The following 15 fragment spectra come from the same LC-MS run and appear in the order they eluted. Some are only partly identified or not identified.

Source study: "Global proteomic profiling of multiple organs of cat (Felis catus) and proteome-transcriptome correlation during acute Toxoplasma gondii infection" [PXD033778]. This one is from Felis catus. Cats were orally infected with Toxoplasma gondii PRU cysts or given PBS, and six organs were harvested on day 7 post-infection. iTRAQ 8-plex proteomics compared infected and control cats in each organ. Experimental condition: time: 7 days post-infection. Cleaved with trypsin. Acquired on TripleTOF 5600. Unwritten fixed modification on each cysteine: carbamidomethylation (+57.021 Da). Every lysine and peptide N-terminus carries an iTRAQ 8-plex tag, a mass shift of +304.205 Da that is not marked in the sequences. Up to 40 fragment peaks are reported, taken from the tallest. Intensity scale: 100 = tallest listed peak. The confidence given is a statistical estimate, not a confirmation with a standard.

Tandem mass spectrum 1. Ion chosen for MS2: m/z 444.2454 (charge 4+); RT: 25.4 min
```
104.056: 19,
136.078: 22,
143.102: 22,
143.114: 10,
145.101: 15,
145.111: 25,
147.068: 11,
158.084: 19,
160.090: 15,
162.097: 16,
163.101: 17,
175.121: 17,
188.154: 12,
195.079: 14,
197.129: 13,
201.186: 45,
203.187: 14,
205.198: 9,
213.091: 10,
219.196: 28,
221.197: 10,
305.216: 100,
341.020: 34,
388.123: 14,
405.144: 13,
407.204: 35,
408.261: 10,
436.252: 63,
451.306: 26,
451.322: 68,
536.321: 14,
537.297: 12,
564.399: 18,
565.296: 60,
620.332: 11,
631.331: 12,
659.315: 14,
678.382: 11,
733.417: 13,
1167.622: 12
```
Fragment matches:
- int(QEM[+15.9949]), 405.14
- a1, 408.26
- b1, 436.25
- y1, 451.32
- a2, 537.30
- y2, 564.40
- b2, 565.30
- b3, 678.38
Leading candidate: MELQEM[+15.9949]QLK [50%]; or MEIQEM[+15.9949]QLK [50%]
I/L variants: identical fragment masses.
Precursor neutral mass: 1772.952 Da

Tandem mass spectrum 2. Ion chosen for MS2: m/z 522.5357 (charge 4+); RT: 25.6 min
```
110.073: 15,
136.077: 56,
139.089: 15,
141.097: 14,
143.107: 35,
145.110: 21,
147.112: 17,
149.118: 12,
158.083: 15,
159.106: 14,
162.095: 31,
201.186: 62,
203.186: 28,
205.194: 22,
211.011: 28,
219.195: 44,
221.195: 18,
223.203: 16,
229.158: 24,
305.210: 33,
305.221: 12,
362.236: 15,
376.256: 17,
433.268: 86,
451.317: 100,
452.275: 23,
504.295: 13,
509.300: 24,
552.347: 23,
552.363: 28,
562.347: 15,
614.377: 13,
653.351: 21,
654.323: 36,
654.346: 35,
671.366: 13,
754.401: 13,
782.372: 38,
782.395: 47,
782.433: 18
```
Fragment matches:
- tag ion, 305.21
- b1, 376.26
- b2, 433.27
- y1, 451.32
- y2-18, 562.35
Leading candidate: AGM[+15.9949]STEQAQGLLEK [60%]
Precursor neutral mass: 2086.114 Da

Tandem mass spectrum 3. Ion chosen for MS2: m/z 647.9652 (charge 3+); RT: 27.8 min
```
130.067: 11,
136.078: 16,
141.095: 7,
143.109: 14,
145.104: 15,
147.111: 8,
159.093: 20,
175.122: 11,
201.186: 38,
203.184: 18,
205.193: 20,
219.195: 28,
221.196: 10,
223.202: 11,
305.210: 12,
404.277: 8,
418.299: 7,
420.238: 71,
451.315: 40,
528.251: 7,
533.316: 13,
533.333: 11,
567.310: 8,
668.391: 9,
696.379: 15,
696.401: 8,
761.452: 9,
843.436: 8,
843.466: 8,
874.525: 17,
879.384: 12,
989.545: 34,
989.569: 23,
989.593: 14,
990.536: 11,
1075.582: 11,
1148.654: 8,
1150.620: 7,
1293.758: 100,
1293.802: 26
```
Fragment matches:
- Imm-W, 159.09
- y1, 175.12
- tag ion, 305.21
- b1, 420.24
- y4, 528.25
- b5, 879.38
Leading candidate: DSQEDWTTFTHDR [90%]
Bonds covered: 4 of 12; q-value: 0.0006; Precursor neutral mass: 1940.874 Da

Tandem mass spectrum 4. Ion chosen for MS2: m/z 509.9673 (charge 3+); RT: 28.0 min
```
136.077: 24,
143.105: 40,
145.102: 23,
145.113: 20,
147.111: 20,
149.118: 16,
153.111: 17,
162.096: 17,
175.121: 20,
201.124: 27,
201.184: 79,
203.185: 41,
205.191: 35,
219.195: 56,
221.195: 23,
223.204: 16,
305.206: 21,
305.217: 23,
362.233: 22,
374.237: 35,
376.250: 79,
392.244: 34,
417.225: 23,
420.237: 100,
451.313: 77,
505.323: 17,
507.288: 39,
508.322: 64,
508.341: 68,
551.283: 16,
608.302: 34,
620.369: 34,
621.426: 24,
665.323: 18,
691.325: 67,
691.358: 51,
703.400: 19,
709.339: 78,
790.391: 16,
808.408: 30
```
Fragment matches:
- a1, 392.24
- b1, 420.24
- y1, 451.31
- y2, 508.34
- b2, 551.28
- b3, 608.30
- y3, 621.43
- b4, 709.34
- b5, 808.41
Leading candidate: DMGTVVLGK [99%]
Bonds covered: 8 of 8; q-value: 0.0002; Precursor neutral mass: 1526.880 Da

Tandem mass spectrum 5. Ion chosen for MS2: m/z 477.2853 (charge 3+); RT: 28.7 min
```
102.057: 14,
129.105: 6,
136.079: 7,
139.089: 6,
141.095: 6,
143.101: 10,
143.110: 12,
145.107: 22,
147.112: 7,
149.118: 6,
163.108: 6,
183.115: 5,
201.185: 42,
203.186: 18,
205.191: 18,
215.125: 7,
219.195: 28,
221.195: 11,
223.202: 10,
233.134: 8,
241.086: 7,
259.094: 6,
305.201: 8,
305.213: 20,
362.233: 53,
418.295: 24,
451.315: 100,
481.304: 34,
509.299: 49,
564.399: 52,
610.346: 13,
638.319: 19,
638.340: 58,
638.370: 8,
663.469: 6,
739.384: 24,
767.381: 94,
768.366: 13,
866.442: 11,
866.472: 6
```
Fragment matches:
- tag ion, 305.21
- b1, 362.23
- y1, 451.32
- a2, 481.30
- b2, 509.30
- y2, 564.40
- a3, 610.35
- b3, 638.34
- y3, 663.47
- a4, 739.38
- b4, 767.38
- b5, 866.44
Leading candidate: GFEEVIK [99%]
Bonds covered: 6 of 6; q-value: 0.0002; Precursor neutral mass: 1428.834 Da

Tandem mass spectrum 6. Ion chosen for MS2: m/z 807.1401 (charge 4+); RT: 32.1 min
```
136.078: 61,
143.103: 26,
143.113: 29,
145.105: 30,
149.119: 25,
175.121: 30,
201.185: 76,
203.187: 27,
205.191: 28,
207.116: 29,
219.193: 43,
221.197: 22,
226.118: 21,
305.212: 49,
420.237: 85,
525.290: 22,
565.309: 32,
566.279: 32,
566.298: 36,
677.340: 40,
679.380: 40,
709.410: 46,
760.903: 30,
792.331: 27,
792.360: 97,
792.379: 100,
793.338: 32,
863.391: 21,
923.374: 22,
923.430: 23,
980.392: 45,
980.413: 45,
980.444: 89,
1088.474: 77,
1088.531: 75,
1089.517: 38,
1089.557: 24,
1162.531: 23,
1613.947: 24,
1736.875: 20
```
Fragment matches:
- Imm-Y, 136.08
- y1, 175.12
- tag ion, 305.21
- b1, 420.24
- b3, 677.34
- y10^2+, 760.90
- y6, 792.36
- y7, 863.39
- y9, 1088.53
- b8-17, 1162.53
- y12, 1736.88
Leading candidate: DEQNMGLSFYTDKPQATQEQMR [90%]
Bonds covered: 8 of 21; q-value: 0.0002; Precursor neutral mass: 3224.531 Da

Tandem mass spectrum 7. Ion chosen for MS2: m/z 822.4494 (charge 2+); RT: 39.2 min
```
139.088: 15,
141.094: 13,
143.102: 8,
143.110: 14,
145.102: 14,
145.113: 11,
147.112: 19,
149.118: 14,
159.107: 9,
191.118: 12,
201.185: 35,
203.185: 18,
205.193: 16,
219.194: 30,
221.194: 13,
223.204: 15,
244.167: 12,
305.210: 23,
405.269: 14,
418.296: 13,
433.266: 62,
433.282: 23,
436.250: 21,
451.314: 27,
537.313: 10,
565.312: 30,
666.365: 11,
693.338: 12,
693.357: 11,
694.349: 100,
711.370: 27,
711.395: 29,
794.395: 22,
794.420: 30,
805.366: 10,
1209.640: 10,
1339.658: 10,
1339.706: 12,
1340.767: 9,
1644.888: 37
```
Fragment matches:
- tag ion, 305.21
- b1, 436.25
- y1, 451.31
Leading candidate: MYLFYGNK [85%]
Bonds covered: 2 of 7; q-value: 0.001; Precursor neutral mass: 1642.884 Da

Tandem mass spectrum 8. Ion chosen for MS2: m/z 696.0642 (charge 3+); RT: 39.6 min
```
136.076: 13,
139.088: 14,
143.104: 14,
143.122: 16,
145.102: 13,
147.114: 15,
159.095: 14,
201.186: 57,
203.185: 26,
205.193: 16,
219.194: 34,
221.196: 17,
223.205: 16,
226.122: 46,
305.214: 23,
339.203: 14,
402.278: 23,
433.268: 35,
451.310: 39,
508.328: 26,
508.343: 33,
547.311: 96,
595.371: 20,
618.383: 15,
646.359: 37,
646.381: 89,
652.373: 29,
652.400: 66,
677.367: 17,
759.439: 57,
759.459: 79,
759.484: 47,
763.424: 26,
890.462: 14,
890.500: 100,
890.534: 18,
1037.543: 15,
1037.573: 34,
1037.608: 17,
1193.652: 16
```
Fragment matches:
- b1, 433.27
- y1, 451.31
- y2, 508.34
- b2, 547.31
- y3, 595.37
- a3, 618.38
- b3, 646.38
- y4, 652.40
- b4, 759.46
- y5-17, 763.42
- b5, 890.50
- b6, 1037.57
- b8, 1193.65
Leading candidate: QNVIMFVGLQGSGK [99%]
Bonds covered: 11 of 13; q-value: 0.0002; Precursor neutral mass: 2085.171 Da

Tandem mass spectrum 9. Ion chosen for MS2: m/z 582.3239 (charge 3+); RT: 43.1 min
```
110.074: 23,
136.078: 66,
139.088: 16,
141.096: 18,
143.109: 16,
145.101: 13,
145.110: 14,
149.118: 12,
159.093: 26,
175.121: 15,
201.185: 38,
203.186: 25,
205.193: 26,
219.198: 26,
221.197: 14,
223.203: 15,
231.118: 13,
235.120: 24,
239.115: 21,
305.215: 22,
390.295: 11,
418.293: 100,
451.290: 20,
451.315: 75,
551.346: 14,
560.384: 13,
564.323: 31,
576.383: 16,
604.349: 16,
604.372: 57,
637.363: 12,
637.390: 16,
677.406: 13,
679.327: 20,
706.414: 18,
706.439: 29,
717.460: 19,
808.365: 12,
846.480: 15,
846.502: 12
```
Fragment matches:
- Imm-W, 159.09
- a1, 390.30
- b1, 418.29
- y1, 451.32
- a2, 576.38
- b2, 604.37
- y3, 637.39
- b3, 717.46
- b4, 846.50
Leading candidate: LWIEFDGEK [99%]
Bonds covered: 6 of 8; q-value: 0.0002; Precursor neutral mass: 1743.950 Da

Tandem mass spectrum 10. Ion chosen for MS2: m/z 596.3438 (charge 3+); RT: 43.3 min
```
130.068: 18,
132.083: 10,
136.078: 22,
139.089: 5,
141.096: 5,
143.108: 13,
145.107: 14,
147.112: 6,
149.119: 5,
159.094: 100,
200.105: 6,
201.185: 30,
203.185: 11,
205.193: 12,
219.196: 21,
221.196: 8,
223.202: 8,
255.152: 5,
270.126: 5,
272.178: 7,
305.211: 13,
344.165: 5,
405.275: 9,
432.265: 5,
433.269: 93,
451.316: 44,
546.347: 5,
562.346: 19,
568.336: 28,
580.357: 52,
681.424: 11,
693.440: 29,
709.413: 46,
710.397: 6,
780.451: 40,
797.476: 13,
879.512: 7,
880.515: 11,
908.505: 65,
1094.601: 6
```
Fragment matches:
- tag ion, 305.21
- a1, 405.28
- b1, 433.27
- y1, 451.32
- y2-18, 562.35
- a2, 568.34
- y2, 580.36
- a3, 681.42
- y3, 693.44
- b3, 709.41
- b4, 780.45
- y4, 879.51
- a5, 880.52
- b5, 908.51
Leading candidate: QYLAQWLEK [99%]
Bonds covered: 7 of 8; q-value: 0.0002; Precursor neutral mass: 1786.010 Da

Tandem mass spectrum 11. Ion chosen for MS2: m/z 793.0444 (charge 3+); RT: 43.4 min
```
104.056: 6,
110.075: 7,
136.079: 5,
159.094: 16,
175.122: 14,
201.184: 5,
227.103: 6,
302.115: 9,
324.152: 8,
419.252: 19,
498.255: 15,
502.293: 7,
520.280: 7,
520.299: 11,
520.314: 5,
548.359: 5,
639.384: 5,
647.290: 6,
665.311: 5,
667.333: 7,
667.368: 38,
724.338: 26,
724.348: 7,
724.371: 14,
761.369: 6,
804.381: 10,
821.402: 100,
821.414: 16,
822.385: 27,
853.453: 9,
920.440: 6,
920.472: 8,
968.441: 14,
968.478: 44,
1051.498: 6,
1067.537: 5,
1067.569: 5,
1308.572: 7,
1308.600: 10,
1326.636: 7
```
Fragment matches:
- Imm-W, 159.09
- y1, 175.12
- int(PE), 227.10
- int(WD), 302.12
- int(PPE), 324.15
- b1, 419.25
- y3, 498.26
- b2-18, 502.29
- b2, 520.30
- a3, 639.38
- y11-17^2+, 647.29
- b3, 667.37
- y5, 724.35
- y6-17, 804.38
- y6, 821.40
- b4, 853.45
- y7, 920.47
- b5, 968.48
- y8, 1051.50
- b6, 1067.54
- b9-18, 1308.60
- b9, 1326.64
Leading candidate: NTFWDVDGSMVPPEWHR [99%]
Bonds covered: 12 of 16; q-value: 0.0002; Precursor neutral mass: 2376.111 Da

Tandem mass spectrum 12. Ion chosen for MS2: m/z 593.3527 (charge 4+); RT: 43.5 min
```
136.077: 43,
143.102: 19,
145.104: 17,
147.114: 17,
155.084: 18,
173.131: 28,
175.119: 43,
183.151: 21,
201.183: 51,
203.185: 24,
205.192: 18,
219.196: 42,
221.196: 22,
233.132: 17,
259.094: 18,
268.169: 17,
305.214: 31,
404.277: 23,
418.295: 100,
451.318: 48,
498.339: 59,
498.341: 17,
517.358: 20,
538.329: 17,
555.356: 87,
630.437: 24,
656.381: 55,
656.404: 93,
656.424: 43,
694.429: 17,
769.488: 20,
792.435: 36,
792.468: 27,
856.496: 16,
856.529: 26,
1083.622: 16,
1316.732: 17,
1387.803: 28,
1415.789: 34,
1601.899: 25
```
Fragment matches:
- y1, 175.12
- b1, 418.30
- y4, 498.34
- y5-17, 538.33
- y5, 555.36
- y6, 656.40
- y7, 769.49
- b5, 792.44
- b13-18^2+, 792.47
- y8, 856.53
- b10, 1316.73
- a11, 1387.80
- b11, 1415.79
- b13, 1601.90
Leading candidate: LTSADALRPSVVSITGPLIR [99%]
Bonds covered: 10 of 19; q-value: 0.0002; Precursor neutral mass: 2369.382 Da

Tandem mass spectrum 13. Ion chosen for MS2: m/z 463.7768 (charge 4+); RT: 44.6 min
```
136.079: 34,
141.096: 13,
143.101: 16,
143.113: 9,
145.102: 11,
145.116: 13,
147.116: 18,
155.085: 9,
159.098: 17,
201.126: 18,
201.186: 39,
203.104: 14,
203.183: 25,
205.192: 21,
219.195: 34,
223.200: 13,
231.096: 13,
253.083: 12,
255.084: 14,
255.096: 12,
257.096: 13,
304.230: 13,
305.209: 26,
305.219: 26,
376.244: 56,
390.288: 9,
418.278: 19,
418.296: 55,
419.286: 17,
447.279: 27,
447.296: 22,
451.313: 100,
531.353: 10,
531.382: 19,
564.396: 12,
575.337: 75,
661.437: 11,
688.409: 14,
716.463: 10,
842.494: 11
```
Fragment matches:
- tag ion, 305.21
- b1, 376.24
- a2, 419.29
- b2, 447.28
- y1, 451.31
- y2, 564.40
- b3, 575.34
- b4, 688.41
- b6-18, 842.49
Leading candidate: AAQLATEIADIK [90%]
Bonds covered: 6 of 11; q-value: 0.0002; Precursor neutral mass: 1851.078 Da

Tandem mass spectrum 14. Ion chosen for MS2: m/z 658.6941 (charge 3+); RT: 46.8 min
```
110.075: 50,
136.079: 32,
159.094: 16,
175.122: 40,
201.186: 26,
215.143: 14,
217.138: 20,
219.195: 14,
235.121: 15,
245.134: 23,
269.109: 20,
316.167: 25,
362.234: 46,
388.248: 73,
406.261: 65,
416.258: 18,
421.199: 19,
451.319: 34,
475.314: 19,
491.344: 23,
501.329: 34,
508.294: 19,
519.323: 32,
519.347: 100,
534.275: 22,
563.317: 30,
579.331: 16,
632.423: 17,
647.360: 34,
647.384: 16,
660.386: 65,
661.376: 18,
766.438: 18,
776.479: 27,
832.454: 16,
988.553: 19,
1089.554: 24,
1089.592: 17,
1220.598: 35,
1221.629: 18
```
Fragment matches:
- y4, 508.29
- b2, 534.28
- y5, 579.33
- b3, 647.36
- b6, 988.55
Leading candidate: DNLLLDMYLAPHVR [90%]
Bonds covered: 5 of 13; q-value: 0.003; Precursor neutral mass: 1973.060 Da

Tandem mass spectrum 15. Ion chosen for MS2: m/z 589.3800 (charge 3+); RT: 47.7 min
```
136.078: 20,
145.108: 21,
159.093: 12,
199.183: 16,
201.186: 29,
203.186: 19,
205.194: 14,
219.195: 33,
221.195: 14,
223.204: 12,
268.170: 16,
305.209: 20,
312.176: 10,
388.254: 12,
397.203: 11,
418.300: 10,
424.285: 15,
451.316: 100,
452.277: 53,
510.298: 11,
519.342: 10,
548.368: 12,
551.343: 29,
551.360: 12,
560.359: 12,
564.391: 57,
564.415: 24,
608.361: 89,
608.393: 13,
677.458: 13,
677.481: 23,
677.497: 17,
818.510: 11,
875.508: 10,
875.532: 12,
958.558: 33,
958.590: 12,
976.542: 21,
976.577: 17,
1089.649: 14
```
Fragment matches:
- tag ion, 305.21
- a1, 424.29
- y1, 451.32
- b1, 452.28
- b2, 551.34
- y2, 564.39
- b3, 608.36
- y9^2+, 608.39
- y3, 677.48
- b5, 818.51
- b6, 875.53
- b7-18, 958.56
- b7, 976.58
- b8, 1089.65
Leading candidate: FVGPLGTIIIK [99%]
Bonds covered: 9 of 10; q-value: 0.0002; Precursor neutral mass: 1765.118 Da